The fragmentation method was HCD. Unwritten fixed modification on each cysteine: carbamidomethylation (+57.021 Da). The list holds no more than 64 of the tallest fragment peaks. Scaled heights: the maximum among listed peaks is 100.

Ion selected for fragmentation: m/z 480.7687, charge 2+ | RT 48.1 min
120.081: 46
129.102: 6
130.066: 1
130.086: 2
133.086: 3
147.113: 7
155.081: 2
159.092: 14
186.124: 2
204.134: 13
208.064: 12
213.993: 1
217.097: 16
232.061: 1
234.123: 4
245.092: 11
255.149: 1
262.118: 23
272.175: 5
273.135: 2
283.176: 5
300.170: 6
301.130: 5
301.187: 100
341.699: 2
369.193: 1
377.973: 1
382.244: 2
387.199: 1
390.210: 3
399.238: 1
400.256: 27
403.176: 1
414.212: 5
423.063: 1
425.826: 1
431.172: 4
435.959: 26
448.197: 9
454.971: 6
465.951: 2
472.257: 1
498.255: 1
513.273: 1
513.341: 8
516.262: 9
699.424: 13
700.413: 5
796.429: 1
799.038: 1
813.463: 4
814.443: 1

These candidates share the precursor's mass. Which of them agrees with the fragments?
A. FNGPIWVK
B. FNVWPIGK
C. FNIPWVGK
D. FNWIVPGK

Choice D, FNWIVPGK.

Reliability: 99%
Peak identities: 147.113 y1, 204.134 y2, 301.187 y3, 400.256 y4, 513.341 y5, 699.424 y6, 813.463 y7, 262.118 b2, 448.197 b3, 129.102 y1-H2O, 130.086 y1-NH3, 186.124 y2-H2O, 283.176 y3-H2O, 382.244 y4-H2O, 341.699 y6-NH3++, 245.092 b2-NH3, 431.172 b3-NH3, 234.123 a2, 472.257 parent-NH3++, 155.081 internal PG, 272.175 internal WI-CO, 273.135 internal NW-CO, 300.170 internal WI, 301.130 internal NW, 399.238 internal WIV, 414.212 internal NWI, 120.081 imm F, 159.092 imm W